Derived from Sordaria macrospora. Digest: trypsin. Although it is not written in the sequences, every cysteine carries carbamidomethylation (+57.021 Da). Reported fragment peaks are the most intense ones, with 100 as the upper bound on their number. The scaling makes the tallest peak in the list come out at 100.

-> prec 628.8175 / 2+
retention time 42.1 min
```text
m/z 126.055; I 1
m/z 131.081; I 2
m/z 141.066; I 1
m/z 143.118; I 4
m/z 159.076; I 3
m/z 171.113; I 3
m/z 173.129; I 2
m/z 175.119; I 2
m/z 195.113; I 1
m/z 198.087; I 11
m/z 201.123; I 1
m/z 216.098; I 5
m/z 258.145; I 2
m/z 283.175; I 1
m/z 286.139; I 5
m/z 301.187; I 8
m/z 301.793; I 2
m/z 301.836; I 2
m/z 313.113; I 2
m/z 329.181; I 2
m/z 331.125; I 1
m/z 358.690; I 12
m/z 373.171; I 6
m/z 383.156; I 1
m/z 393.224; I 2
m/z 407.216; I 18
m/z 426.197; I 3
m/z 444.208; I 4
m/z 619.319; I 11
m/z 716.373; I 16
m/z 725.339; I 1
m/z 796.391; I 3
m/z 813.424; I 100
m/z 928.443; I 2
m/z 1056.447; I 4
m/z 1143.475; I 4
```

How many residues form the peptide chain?
Number of residues: 12.

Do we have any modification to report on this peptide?
Negative.

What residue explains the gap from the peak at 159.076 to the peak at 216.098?
The step is 57.022; glycine (G) has residue mass 57.021 and matches it.

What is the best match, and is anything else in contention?
ASGLDPPPEFAR (99%)

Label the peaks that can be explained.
[(131.081, "a2"), (141.066, "b2-H2O"), (143.118, "int(GL-CO)"), (159.076, "b2"), (171.113, "int(GL)"), (175.119, "y1"), (195.113, "int(PP)"), (198.087, "b3-H2O"), (216.098, "b3"), (258.145, "int(SGL)"), (286.139, "int(GLD)"), (301.187, "a4"), (329.181, "b4"), (358.690, "y6(2+)"), (373.171, "int(SGLD)"), (393.224, "y3"), (407.216, "y7(2+)"), (426.197, "b5-H2O"), (444.208, "b5"), (619.319, "y5"), (716.373, "y6"), (796.391, "y7-NH3"), (813.424, "y7"), (928.443, "y8")]

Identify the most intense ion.
m/z: 813.424 | Ion: y7 | Description: the last 7 residues (PPPEFAR), charge 1+